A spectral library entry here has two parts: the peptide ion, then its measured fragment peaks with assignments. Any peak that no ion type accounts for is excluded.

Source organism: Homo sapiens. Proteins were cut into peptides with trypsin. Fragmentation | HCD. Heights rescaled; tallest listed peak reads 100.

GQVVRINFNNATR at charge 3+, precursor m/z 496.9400
112.09 1 imm. R-NH3
120.08 6 imm. F
158.09 3 a2
169.06 17 b2-NH3
175.12 6 y1
186.09 30 b2
259.14 1 y2-NH3
262.12 1 internal NF
268.13 1 b3-NH3
276.17 3 y2
285.16 4 b3
347.20 6 y3
355.25 2 internal VVR
384.23 1 b7++
444.22 1 y4-NH3
461.25 11 y4
483.31 1 internal QVVR
540.33 2 b5
544.79 3 y9-NH3++
553.30 9 y9++
558.26 2 y5-NH3
575.29 10 y5
594.32 7 y10-NH3++
602.83 50 y10++
643.85 12 y11-NH3++
652.37 100 y11++
705.34 1 y6-NH3
707.88 9 y12-NH3++
722.36 5 y6
750.43 2 b7-NH3
767.45 3 b7
819.38 1 y7-NH3
836.40 4 y7
949.48 4 y8
1088.56 1 y9-NH3
How sure: 99%

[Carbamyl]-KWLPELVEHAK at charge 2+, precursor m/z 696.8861
102.06 8 imm. E
110.07 37 imm. H
129.10 49 y1-H2O
130.09 13 y1-NH3
144.11 17 a1
147.11 23 y1
159.09 11 imm. W
172.11 8 b1
201.12 14 y2-NH3
227.10 8 internal PE
330.19 21 a2
341.16 65 b2-NH3
355.21 18 y3
358.19 23 b2
454.25 17 b3-NH3
461.75 18 y8++
471.27 9 b3
484.25 11 y4
583.32 8 y5
705.36 14 internal PELVEH
825.45 10 y7
922.50 100 y8
1035.58 29 y9
How sure: 98%

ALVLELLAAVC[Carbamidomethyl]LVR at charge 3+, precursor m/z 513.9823
133.04 10 imm. C(cam)
157.13 96 a2
175.12 44 y1
185.13 49 b2
257.16 10 y2-NH3
274.19 23 y2
284.20 21 b3
342.20 15 internal VLE
356.22 21 internal LEL
387.27 25 y3
427.25 12 internal ELLA
455.28 9 internal LVLE
526.32 22 b5
547.30 100 y4
639.41 17 b6
646.37 49 y5
717.41 55 y6
788.44 72 y7
901.53 17 y8
1014.61 10 y9
How sure: 99%